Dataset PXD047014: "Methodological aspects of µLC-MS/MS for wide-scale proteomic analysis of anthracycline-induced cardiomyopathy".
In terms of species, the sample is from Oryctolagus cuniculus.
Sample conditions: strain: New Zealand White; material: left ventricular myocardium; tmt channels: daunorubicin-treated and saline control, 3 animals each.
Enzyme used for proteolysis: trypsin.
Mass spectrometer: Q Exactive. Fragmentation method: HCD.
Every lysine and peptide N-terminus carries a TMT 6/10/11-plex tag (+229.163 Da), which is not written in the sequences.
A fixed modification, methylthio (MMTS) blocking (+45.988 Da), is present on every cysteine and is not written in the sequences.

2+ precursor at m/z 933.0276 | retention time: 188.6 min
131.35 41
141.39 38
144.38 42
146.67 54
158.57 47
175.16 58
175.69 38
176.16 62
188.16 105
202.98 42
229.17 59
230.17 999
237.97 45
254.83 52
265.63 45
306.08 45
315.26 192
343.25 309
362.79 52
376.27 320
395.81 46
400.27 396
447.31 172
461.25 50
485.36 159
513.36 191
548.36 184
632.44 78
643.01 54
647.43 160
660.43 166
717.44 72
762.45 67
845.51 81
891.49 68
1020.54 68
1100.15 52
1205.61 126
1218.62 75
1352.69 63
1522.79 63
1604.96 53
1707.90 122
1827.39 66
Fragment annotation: [(230.17, "whole tag"), (315.26, "a1"), (343.25, "b1"), (376.27, "y1"), (400.27, "b2"), (447.31, "y2"), (485.36, "a3"), (513.36, "b3"), (548.36, "y3"), (632.44, "a4"), (647.43, "y4"), (660.43, "b4"), (717.44, "b5"), (762.45, "y5"), (845.51, "b6"), (891.49, "y6"), (1020.54, "y7"), (1205.61, "y9"), (1218.62, "b9"), (1352.69, "y10"), (1522.79, "y12")]
Best hit: IGIFGQEEDVTAK
ID confidence: 99%
Molecular formula: C78[13C]8H139N17[15N]2O26
Mass error: +3.1 ppm
Explained intensity: 76%
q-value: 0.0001
Precursor neutral mass: 1864.041 Da
Stretches of unproven order: none